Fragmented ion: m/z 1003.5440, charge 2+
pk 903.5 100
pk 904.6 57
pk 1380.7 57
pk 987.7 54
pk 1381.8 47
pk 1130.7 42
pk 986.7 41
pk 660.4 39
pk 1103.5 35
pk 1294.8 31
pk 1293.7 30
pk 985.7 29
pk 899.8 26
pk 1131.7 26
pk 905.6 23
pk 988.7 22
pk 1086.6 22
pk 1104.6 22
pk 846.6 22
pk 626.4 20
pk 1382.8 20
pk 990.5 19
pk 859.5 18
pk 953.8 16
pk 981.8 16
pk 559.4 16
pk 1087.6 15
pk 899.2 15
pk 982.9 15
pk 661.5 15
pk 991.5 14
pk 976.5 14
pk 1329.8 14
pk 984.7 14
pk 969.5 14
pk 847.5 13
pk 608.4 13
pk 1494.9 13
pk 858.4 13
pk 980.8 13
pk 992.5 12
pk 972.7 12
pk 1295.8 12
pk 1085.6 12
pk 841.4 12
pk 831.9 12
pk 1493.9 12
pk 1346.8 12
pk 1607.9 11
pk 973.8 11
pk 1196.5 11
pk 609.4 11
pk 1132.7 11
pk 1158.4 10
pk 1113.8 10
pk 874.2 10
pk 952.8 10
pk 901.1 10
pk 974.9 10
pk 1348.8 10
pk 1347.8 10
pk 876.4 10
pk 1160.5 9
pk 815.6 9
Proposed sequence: TPAENLSYQVGWTSLVLK
How sure: 90%
Lower-ranked matches: none found
Modified residues: none
Chemical formula: C92H144N22O28
Matched intensity: 52%
Bond coverage: 9 of 17
Order not fixed by the main ion series: T1-E4, Q9-V10, S14-K18
Fragment matches:
pk 903.5 100 "y8"
pk 904.6 57 "y8 iso1"
pk 1380.7 57 "y12"
pk 987.7 54 "?"
pk 1381.8 47 "y12 iso1"
pk 1130.7 42 "y10"
pk 986.7 41 "?"
pk 660.4 39 "y6"
pk 1103.5 35 "b10"
pk 1294.8 31 "?"
pk 1293.7 30 "y11"
pk 985.7 29 "?"
pk 899.8 26 "?"
pk 1131.7 26 "y10 iso1"
pk 905.6 23 "?"
pk 988.7 22 "?"
pk 1086.6 22 "b10-17"
pk 1104.6 22 "b10 iso1"
pk 846.6 22 "y7"
pk 626.4 20 "b6"
pk 1382.8 20 "?"
pk 990.5 19 "?"
pk 859.5 18 "?"
pk 953.8 16 "?"
pk 981.8 16 "?"
pk 559.4 16 "y5"
pk 1087.6 15 "b10-17 iso1"
pk 899.2 15 "?"
pk 982.9 15 "?"
pk 661.5 15 "y6 iso1"
pk 991.5 14 "?"
pk 976.5 14 "a9"
pk 1329.8 14 "?"
pk 984.7 14 "?"
pk 969.5 14 "?"
pk 847.5 13 "y7 iso1"
pk 608.4 13 "?"
pk 1494.9 13 "y13 iso1"
pk 858.4 13 "b8-18"
pk 980.8 13 "?"
pk 992.5 12 "?"
pk 972.7 12 "?"
pk 1295.8 12 "?"
pk 1085.6 12 "?"
pk 841.4 12 "?"
pk 831.9 12 "?"
pk 1493.9 12 "y13"
pk 1346.8 12 "b12"
pk 1607.9 11 "y14"
pk 973.8 11 "?"
pk 1196.5 11 "?"
pk 609.4 11 "?"
pk 1132.7 11 "?"
pk 1158.4 10 "?"
pk 1113.8 10 "?"
pk 874.2 10 "?"
pk 952.8 10 "?"
pk 901.1 10 "?"
pk 974.9 10 "?"
pk 1348.8 10 "?"
pk 1347.8 10 "b12 iso1"
pk 876.4 10 "b8"
pk 1160.5 9 "b11"
pk 815.6 9 "?"

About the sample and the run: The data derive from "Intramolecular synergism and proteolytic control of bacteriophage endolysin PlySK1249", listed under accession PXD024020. Species listed for the study: Streptococcus agalactiae FSL S3-026 and Streptococcus dysgalactiae subsp. equisimilis SK1249. Proteins were proteolysed with trypsin. Fragments were measured at unit resolution, so match them within 0.5 m/z.